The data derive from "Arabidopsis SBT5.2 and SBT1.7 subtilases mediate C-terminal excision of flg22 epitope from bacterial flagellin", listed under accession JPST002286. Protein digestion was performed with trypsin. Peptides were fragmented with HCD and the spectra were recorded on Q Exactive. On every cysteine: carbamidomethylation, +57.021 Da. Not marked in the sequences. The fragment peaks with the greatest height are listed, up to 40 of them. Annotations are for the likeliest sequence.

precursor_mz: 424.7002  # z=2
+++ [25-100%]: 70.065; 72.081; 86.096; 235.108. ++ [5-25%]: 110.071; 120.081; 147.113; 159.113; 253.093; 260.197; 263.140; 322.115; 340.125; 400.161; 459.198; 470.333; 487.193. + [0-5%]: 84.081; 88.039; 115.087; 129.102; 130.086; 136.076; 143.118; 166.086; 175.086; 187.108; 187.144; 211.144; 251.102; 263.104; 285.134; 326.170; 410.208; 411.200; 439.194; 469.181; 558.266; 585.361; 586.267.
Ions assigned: none
Candidate peptides: unknown